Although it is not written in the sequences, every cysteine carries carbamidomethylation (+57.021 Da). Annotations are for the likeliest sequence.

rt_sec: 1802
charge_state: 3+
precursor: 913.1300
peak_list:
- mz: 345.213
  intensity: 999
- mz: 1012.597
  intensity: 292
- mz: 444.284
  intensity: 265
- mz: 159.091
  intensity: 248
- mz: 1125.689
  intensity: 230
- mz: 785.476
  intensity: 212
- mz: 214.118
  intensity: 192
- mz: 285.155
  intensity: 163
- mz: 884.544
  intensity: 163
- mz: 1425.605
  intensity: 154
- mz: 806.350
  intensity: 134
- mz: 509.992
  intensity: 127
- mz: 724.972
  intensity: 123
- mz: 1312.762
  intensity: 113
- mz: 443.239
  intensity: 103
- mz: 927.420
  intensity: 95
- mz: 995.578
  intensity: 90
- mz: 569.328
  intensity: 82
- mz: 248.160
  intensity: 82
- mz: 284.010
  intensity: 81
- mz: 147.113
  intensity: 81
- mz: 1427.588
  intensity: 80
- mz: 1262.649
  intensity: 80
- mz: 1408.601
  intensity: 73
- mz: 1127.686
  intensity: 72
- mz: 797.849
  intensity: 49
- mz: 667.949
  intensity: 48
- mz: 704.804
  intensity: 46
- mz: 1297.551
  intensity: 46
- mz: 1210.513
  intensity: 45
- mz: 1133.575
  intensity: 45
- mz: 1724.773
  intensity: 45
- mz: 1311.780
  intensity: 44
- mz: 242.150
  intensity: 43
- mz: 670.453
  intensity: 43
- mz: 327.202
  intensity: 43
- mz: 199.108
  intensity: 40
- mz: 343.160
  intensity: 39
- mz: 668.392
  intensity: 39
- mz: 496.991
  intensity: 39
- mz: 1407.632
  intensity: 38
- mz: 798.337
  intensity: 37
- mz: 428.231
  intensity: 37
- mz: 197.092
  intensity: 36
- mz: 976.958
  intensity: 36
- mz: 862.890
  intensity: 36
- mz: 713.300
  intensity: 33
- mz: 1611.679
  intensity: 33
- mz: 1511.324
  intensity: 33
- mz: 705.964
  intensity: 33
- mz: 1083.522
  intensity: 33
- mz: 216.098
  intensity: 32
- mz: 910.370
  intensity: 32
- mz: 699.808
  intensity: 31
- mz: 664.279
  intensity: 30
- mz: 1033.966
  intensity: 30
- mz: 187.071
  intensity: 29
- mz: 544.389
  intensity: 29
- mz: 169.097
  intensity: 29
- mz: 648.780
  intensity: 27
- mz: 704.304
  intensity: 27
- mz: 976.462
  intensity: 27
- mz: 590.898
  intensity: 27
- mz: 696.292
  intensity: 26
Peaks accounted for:
y1	147.11
y2	248.16
y3	345.21
y4	444.28
y6	670.45
y7	785.48
y8	884.54
y9	1012.60
y10	1125.69
y11	1311.78
y20 2+	1133.58
b2	214.12
b3	285.16
b11	1210.51
b12	1297.55
b13	1425.61
b13 2+	713.30
b14	1611.68
b14 2+	806.35
b15	1724.77
b15 2+	862.89
b17 2+	976.46
b18 2+	1033.97
y3-H2O	327.20
y9-NH3	995.58
b2-NH3	197.09
b13-NH3	1408.60
b13-H2O 2+	704.30
b13-NH3 2+	704.80
internal PT	199.11
internal QS	216.10
internal LQ	242.15
internal QVD	343.16
internal QWL	428.23
imm. W	159.09
b17 2+ M+1	976.96
Interpretation: VNAWTSGHNDQSQWLQVDLLVPTK with an M+1 precursor
ID confidence: fairly confident
Molecular formula: C122H186N34O38 | Share of listed intensity explained: 73% | Protein: EGF-like repeat and discoidin I-like domain-containing protein 3 (EDIL3, O43854) | Residues: 364-387 | Species: Homo sapiens

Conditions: In terms of species, the sample is from Homo sapiens. Recorded for this sample: strain: HEK293T; material: virus-like particles; genotype: GAG-unrelated bait (control). Cleavage enzyme: trypsin. Note that fragmentation was by HCD.